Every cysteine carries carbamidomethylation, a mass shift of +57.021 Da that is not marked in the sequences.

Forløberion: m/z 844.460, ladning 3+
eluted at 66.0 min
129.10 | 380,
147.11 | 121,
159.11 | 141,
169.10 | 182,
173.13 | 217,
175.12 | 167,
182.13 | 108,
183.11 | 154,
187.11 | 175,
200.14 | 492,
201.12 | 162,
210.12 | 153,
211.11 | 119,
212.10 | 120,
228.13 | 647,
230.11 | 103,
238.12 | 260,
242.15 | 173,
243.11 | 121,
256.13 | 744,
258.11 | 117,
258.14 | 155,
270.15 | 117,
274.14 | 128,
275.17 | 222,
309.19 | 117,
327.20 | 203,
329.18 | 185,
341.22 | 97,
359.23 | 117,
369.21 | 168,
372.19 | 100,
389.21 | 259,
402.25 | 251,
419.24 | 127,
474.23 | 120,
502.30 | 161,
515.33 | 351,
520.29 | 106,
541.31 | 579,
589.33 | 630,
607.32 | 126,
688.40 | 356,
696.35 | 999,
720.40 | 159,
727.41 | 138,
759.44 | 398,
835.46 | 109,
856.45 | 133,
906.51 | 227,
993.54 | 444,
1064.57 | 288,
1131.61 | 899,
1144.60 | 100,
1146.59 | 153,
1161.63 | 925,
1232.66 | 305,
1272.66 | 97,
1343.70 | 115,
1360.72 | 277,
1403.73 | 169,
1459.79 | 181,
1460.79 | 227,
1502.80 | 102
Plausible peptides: {"VSSLQESGLKVNQPASFAVSLNGAK": "99%"}
Intensity explained: 55%
Cleavages seen: 15 of 24
Protein: Filamin-A (FLNA, P21333)
Taxon: Homo sapiens
Neutral mass: 2530.358 Da
Peaks accounted for:
m/z 129.10: y1-H2O
m/z 147.11: y1
m/z 159.11: a2
m/z 169.10: b2-H2O
m/z 187.11: b2
m/z 200.14: y2-H2O
m/z 201.12: y2-NH3
m/z 228.13: int. LN
m/z 230.11: int. QE-CO
m/z 242.15: int. LQ
m/z 243.11: int. NQ
m/z 256.13: b3-H2O
m/z 258.11: int. QE
m/z 258.14: y3-NH3
m/z 274.14: b3
m/z 275.17: y3
m/z 329.18: int. SLQ
m/z 369.21: b4-H2O
m/z 372.19: y4-NH3
m/z 389.21: y4
m/z 474.23: int. PASFA
m/z 502.30: y5
m/z 589.33: y6
m/z 688.40: y7
m/z 759.44: y8
m/z 906.51: y9
m/z 993.54: y10
m/z 1064.57: y11
m/z 1144.60: y12-NH3
m/z 1161.63: y12
m/z 1272.66: y13-NH3
m/z 1403.73: y14
m/z 1502.80: y15

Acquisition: The analysed material came from Homo sapiens. Sample conditions: clinical group: histologically normal; time: adult; material: gallbladder; extract: basic reversed-phase peptide fractionation; method: basic reversed-phase fractionation, LTQ Orbitrap Elite; fraction: 19. The fragments were produced by HCD.